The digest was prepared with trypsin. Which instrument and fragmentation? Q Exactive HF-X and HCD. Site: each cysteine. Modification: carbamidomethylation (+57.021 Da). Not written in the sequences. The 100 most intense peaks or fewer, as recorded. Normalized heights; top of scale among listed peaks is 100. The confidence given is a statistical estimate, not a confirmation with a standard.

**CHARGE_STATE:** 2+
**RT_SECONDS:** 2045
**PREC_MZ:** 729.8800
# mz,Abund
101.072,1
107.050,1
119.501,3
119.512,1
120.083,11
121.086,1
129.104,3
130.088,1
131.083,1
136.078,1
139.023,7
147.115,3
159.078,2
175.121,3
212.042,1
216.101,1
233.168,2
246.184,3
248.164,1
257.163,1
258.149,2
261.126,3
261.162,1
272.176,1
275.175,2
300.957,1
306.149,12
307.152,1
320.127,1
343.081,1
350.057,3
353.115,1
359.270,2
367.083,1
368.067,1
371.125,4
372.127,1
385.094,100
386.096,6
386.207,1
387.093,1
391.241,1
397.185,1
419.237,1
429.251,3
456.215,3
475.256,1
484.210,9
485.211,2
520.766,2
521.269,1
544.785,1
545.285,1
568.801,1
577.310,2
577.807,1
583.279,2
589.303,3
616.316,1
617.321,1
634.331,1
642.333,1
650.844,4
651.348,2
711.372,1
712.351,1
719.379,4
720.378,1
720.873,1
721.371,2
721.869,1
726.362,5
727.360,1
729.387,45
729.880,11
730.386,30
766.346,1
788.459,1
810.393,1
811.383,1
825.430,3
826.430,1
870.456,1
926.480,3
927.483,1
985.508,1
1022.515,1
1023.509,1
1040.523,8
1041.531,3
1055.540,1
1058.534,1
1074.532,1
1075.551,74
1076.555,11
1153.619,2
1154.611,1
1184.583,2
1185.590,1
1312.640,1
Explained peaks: 101.072 (Q immonium) | 120.083 (F immonium) | 121.086 (F immonium 13C) | 129.104 (y1-H2O) | 130.088 (y1-NH3) | 131.083 (a2) | 147.115 (y1) | 159.078 (b2) | 257.163 (y2-H2O) | 258.149 (y2-NH3) | 275.175 (y2) | 306.149 (b3) | 307.152 (b3 13C) | 386.207 (y3-H2O) | 391.241 (a4) | 419.237 (b4) | 475.256 (y4) | 520.766 (y9++) | 521.269 (y9++ 13C) | 568.801 (y10-NH3++) | 577.310 (y10++) | 577.807 (y10++ 13C) | 589.303 (y5) | 616.316 (b6-H2O) | 617.321 (b6-H2O 13C) | 634.331 (b6) | 642.333 (y11-NH3++) | 650.844 (y11++) | 651.348 (y11++ 13C) | 720.873 (p-H2O++) | 721.371 (p-NH3++) | 721.869 (p-NH3++ 13C) | 726.362 (y6) | 727.360 (y6 13C) | 729.880 (p++) | 825.430 (y7) | 826.430 (y7 13C) | 870.456 (b8) | 926.480 (y8) | 927.483 (y8 13C) | 1022.515 (y9-H2O) | 1040.523 (y9) | 1041.531 (y9 13C) | 1055.540 (b10) | 1153.619 (y10) | 1184.583 (b11) | 1185.590 (b11 13C) | 1312.640 (b12)
Proposed sequence: SAFINTVHNAEQK - 0.99
Calculated mass: 1457.7263 Da; Intensity explained: 25%; Measured neutral mass: 1457.745 Da; Stretches of unproven order: S1-A2